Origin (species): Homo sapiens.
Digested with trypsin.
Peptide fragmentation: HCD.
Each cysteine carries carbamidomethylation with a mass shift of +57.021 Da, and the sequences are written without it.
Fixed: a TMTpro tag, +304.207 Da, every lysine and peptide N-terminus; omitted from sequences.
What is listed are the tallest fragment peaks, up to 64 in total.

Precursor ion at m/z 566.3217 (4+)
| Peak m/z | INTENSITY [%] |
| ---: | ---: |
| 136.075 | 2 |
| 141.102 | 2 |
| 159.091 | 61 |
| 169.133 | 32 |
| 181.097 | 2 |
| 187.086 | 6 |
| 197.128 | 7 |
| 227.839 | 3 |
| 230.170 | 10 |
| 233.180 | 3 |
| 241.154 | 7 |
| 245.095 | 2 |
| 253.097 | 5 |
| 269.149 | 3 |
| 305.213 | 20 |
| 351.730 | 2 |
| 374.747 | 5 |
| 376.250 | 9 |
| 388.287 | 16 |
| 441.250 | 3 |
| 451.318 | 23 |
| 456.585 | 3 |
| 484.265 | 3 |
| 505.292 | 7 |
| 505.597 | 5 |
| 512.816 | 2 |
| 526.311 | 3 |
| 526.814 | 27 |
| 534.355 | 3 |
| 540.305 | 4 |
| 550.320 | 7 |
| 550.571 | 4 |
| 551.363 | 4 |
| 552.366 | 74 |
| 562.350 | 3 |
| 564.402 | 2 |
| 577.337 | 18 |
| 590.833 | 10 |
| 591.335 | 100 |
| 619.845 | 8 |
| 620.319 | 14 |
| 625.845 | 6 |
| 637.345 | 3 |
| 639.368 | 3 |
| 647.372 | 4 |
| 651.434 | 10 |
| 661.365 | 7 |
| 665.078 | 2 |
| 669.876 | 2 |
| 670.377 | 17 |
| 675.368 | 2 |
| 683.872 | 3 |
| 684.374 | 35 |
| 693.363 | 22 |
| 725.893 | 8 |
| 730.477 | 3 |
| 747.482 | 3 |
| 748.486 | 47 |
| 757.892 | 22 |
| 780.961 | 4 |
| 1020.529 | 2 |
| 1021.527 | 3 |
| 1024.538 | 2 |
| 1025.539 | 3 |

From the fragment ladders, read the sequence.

The precursor ion (m/z 566.3217, charge 4+) has a neutral mass of 2261.258 Da.

Stepping through the y ions from the C-terminus, beginning from water plus a proton (19.018):
y1 451.318: +432.300 = K(+304.21)
y2 552.366: +101.048 = T
y3 651.434: +99.068 = V
y4 748.486: +97.052 = P
How far from the last y ion to MH+? 1513.78 = a gap of unknown composition

The b-ion series, read from the N-terminus, with a start of 1.007 (one proton):
b1 376.250: +375.243 = A with the terminal +304.21
b2 505.292: +129.042 = E
b3 620.319: +115.027 = D

Joining the ladders at b 620.319 and y 748.486: 894.47 = a gap of unknown composition

That gives AED(894.47 Da)PVTK; these steps do not settle the rest.

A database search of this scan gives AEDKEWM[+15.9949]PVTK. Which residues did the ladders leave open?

- K[+304.2071]EWM[+15.9949]: calculated 894.459, observed 894.47
Whole peptide: calculated 2261.255 Da, measured 2261.258.

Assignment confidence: 99%
Assigned peaks: 159.091 W immonium, 169.133 internal-PV-CO, 197.128 internal-PV, 245.095 internal-M[+15.9949]P, 305.213 whole tag, 374.747 y4++, 376.250 b1, 451.318 y1, 505.292 b2, 526.814 b4++, 534.355 y2-H2O, 550.320 prec-CH4SO++++, 550.571 prec-CH4SO++++ isotope, 552.366 y2, 562.350 internal-KE, 591.335 b5++, 620.319 b3, 651.434 y3, 675.368 b6-H2O++, 684.374 b6++, 730.477 y4-H2O, 748.486 y4, 757.892 b7++